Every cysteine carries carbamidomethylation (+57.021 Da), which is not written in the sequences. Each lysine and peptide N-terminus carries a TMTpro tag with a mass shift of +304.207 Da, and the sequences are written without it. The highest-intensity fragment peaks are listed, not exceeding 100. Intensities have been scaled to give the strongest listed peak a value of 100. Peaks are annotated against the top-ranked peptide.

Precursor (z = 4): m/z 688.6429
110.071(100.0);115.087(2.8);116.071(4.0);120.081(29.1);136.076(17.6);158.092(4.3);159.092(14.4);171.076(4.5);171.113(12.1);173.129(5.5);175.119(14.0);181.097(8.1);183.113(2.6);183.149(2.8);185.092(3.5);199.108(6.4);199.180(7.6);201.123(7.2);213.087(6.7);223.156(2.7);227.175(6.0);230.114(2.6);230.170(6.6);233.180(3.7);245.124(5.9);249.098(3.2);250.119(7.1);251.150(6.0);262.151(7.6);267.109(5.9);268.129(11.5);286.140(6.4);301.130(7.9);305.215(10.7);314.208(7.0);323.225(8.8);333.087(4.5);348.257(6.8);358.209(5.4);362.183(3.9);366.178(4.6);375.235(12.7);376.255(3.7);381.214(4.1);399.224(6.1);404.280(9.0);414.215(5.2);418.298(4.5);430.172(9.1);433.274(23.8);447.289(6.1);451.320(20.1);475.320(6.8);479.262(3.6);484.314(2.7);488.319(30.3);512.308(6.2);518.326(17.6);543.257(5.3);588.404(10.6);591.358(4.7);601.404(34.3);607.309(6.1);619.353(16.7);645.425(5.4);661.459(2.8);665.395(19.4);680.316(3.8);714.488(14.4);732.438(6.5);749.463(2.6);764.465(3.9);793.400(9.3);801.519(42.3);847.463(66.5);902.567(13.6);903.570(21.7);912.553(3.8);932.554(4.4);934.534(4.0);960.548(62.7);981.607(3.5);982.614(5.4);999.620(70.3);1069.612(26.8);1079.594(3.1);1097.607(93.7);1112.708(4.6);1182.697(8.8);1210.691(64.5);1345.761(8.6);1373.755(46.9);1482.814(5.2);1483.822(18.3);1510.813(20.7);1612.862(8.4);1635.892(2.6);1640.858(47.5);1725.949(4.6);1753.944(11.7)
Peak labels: 175.119 (y1), 262.151 (y2), 375.235 (y3), 488.319 (y4), 601.404 (y5), 714.488 (y6), 801.519 (y7), 902.567 (y8), 999.620 (y9), 1112.708 (y10), 433.274 (b1), 619.353 (b2), 732.438 (b3), 847.463 (b4), 960.548 (b5), 1097.607 (b6), 1210.691 (b7), 1373.755 (b8), 1510.813 (b9), 158.092 (y1-NH3), 245.124 (y2-NH3), 358.209 (y3-NH3), 981.607 (y9-H2O), 1079.594 (b6-H2O), 591.358 (a2), 932.554 (a5), 1069.612 (a6), 1182.697 (a7), 1345.761 (a8), 1482.814 (a9), 171.113 (internal PT-CO), 173.129 (internal SL-CO), 181.097 (internal PT-H2O), 183.113 (internal SL-H2O), 199.108 (internal PT), 199.180 (internal LL-CO), 201.123 (internal SL), 223.156 (internal LH-CO), 227.175 (internal LL), 249.098 (internal HE-H2O), 251.150 (internal LH), 267.109 (internal HE), 268.129 (internal PTS-H2O), 286.140 (internal PTS), 301.130 (internal YH), 314.208 (internal SLL), 366.178 (internal DLH), 399.224 (internal IPTS), 414.215 (internal HLY), 430.172 (internal YHE), 479.262 (internal LDLH), 512.308 (internal PTSLL), 543.257 (internal LYHE), 110.071 (imm(H)), 136.076 (imm(Y)), 159.092 (imm(W)), 305.215 (tag ion)
Sequences that fit:
1. QWLDLHLYHEIPTSLLILSR: 99%
PTMs: only the fixed ones
Monoisotopic mass: 2750.5444 Da
Mass error: -0.7 ppm
Bond coverage: 19 of 19
Source protein: Mitochondrial proton/calcium exchanger protein (Letm1, Q5XIN6)
Species: Rattus norvegicus
Measured neutral mass: 2750.542 Da
Residues the ladder does not order: none

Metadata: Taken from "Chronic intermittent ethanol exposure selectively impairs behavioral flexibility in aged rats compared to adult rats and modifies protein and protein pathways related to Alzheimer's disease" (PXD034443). The sample originates from Rattus norvegicus. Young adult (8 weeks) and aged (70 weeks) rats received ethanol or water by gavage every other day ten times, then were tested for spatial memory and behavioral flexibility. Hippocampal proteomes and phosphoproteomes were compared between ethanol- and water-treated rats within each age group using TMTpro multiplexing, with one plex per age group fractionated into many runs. Digest: trypsin. Which instrument? Q Exactive HF.